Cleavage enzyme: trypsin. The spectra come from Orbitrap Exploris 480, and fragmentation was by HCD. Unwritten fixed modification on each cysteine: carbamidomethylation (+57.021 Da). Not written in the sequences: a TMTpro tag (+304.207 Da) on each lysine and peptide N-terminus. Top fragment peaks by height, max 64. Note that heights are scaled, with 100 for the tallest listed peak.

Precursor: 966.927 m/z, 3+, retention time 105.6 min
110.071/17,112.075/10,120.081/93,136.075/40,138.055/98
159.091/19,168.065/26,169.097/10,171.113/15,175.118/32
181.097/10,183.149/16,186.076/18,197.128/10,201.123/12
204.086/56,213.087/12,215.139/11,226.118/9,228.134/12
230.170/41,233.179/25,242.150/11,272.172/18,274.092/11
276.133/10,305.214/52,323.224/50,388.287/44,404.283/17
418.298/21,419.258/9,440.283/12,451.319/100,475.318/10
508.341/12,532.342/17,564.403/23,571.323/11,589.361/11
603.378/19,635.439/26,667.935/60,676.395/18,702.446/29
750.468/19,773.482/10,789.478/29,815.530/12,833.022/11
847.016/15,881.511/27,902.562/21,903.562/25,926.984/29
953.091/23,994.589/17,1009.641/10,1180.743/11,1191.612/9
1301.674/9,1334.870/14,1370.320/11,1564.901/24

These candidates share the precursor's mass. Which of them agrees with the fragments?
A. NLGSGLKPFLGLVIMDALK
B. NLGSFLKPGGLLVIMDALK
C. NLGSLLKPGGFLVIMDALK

The answer is NLGSLLKPGGFLVIMDALK, option C. Matched b and y ions by option: 14 for A, 14 for B and 20 for C.

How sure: 99%
Annotation:
- 120.081: imm. F
- 305.214: whole tag
- 419.258: b1
- 451.319: y1
- 532.342: b2
- 564.403: y2
- 571.323: internal PGGFLV
- 589.361: b3
- 635.439: y3
- 667.935: b7 2+
- 676.395: b4
- 750.468: y4
- 773.482: b10 2+
- 789.478: b5
- 847.016: b11 2+
- 881.511: y5
- 902.562: b6
- 903.562: b12 2+
- 953.091: b13 2+
- 994.589: y6
- 1009.641: b14 2+
- 1334.870: b7
- 1564.901: y12